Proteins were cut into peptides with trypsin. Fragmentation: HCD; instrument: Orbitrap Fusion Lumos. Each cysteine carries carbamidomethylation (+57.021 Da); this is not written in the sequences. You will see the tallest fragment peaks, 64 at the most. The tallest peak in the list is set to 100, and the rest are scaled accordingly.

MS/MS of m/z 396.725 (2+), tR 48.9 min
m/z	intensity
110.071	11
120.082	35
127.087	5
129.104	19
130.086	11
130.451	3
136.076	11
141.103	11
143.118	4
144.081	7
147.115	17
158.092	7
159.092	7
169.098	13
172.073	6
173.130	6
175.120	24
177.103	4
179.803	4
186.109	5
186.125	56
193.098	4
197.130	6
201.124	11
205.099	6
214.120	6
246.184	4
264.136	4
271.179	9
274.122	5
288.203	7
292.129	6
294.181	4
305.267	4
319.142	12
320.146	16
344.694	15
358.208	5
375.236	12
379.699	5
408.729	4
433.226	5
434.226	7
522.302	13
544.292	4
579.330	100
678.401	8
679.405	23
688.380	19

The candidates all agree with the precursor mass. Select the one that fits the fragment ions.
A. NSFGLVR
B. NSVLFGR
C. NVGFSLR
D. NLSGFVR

Choose C, NVGFSLR.

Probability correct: 99%
Marked peaks: 120.082 (imm(F)); 158.092 (y1-NH3+); 173.130 (internal SL-CO); 175.120 (y1+); 177.103 (internal GF-CO); 186.125 (a2+); 201.124 (internal SL); 205.099 (internal GF); 214.120 (b2+); 271.179 (y2-NH3+); 274.122 (internal GFS-H2O); 288.203 (y2+); 292.129 (internal GFS); 358.208 (y3-NH3+); 375.236 (y3+); 522.302 (y4+); 579.330 (y5+); 678.401 (y6+)